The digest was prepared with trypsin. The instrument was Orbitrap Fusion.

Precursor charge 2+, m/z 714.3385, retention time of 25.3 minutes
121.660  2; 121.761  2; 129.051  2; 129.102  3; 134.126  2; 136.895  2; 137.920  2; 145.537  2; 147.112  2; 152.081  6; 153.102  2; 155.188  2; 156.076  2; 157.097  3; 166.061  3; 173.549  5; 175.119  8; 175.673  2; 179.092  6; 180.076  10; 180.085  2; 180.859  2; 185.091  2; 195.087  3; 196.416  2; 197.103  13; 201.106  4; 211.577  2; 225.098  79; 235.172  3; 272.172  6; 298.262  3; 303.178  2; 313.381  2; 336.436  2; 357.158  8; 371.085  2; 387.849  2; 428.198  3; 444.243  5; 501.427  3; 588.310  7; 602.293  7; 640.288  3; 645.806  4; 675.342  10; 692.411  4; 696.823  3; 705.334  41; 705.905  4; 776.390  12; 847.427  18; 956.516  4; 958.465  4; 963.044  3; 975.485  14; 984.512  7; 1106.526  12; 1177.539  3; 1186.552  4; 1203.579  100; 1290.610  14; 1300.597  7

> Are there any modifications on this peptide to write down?
Modifications to report: none.

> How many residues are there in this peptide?
Its length is 13 residues.

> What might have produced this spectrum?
{"HSPMQATSGINER": 0.99}

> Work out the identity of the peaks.
1203.579 -> y(11); 225.098 -> b(2); 705.334 -> p-H2O^2; 847.427 -> y(8); 975.485 -> y(9); 1290.610 -> y(12); 197.103 -> a(2); 776.390 -> y(7); 1106.526 -> y(10); 675.342 -> y(6); 175.119 -> y(1); 357.158 -> int(PMQ); 588.310 -> y(5); 602.293 -> y(11)^2; 958.465 -> y(9)-NH3; 1186.552 -> y(11)-NH3; 645.806 -> y(12)^2; 428.198 -> int(PMQA); 157.097 -> int(SP-CO); 185.091 -> int(SP)

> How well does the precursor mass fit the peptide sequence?
The error is +0.1 ppm, given a calculated m/z of 714.3384.

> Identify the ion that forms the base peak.
The peak at m/z 1203.579 is assigned to y(11), which represents the last 11 residues (PMQATSGINER), charge 1+.

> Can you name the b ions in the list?
b2.

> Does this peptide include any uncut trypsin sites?
Missed cleavages: none.